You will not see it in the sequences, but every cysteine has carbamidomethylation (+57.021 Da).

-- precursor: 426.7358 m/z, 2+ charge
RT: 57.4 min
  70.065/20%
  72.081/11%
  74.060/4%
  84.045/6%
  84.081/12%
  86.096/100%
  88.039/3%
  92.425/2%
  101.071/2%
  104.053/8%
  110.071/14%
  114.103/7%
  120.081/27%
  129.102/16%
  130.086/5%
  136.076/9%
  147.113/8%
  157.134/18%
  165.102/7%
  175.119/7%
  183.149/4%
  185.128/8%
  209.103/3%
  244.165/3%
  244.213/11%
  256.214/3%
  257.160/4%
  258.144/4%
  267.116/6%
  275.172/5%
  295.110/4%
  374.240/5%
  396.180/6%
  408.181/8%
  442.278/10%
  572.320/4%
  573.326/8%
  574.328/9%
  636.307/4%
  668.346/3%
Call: LAMYVQK [0.98]
Modifications: none | Elemental formula: C39H65N9O10S | Precursor error: -0.5 ppm | Bonds covered: 4 of 6 | Neutral mass: 851.457 Da
Ions assigned: 147.113 y1+ | 275.172 y2+ | 374.240 y3+ | 668.346 y5+ | 185.128 b2+ | 129.102 y1-H2O+ | 130.086 y1-NH3+ | 257.160 y2-H2O+ | 258.144 y2-NH3+ | 157.134 a2+ | 267.116 internal MY-CO | 295.110 internal MY | 72.081 immonium V | 84.045 immonium Q-NH3 | 84.081 immonium K-NH3 | 86.096 immonium L/I | 101.071 immonium Q | 104.053 immonium M | 136.076 immonium Y

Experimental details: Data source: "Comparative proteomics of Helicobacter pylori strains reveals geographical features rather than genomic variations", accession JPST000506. Recorded for this sample: organism: Helicobacter pylori. Protease: trypsin.